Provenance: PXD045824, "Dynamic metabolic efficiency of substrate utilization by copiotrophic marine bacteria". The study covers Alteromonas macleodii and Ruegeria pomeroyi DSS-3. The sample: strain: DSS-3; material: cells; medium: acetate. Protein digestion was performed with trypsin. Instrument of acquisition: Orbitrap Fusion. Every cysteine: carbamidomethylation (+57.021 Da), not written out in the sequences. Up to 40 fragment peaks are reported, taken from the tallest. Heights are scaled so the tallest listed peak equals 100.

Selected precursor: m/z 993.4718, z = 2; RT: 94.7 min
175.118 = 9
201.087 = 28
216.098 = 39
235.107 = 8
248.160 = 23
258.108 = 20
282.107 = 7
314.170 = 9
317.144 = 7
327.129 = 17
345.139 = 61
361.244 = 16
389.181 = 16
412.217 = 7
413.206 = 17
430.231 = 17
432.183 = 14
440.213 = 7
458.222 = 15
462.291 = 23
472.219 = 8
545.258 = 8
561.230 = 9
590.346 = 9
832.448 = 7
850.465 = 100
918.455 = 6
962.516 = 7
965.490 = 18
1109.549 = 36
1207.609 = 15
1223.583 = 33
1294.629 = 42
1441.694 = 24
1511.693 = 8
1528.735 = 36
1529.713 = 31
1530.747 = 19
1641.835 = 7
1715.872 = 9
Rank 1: SGAELSFANGSDPYQTLTK (99%)
Mods: none | Chemical formula: C86H132N22O32 | Matched intensity: 80% | Bond coverage: 13 of 18 | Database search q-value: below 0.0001 | Protein match: histidine kinase (regB, Q5LLQ5) | Protein's organism: Ruegeria pomeroyi | Precursor neutral mass: 1984.929 Da
Fragment assignments: internal AE at 201.087 | b3 at 216.098 | internal SF at 235.107 | y2 at 248.160 | internal GAE at 258.108 | internal AEL at 314.170 | a4 at 317.144 | b4-18 at 327.129 | b4 at 345.139 | y3 at 361.244 | internal PYQ at 389.181 | a5 at 430.231 | b5-18 at 440.213 | b5 at 458.222 | y4 at 462.291 | b6 at 545.258 | y5 at 590.346 | y7-18 at 832.448 | y7 at 850.465 | y8 at 965.490 | y10 at 1109.549 | y11 at 1223.583 | y12 at 1294.629 | y13 at 1441.694 | y14-17 at 1511.693 | y14 at 1528.735 | y15 at 1641.835